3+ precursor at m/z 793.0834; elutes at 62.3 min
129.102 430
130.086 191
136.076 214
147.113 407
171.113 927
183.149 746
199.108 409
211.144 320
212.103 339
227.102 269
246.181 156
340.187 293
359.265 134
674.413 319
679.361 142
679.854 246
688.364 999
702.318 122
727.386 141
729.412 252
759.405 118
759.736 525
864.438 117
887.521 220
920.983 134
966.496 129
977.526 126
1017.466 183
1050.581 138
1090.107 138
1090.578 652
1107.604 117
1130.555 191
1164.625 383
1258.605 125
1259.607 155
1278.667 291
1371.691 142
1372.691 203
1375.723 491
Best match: TPPELIQQVIEYGK(me)QGYSANK
Confidence: 35%
Observed mass: 2376.228 Da
Fragment matches:
147.113  y1
966.496  y9
1258.605  y11
1371.691  y12
759.405  y20 3+
199.108  b2
129.102  y1-H2O
130.086  y1-NH3
171.113  a2
340.187  int. PEL
136.076  immonium Y
1259.607  y11 isotope
1372.691  y12 isotope

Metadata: Sample details: organism: Metallosphaera javensis and Candidatus Micrarchaeota ARM-1; material: whole cells; treatment: co-culture with symbiont ARM-1. Cleavage enzyme: trypsin. Acquisition: HCD on Orbitrap Exploris 480.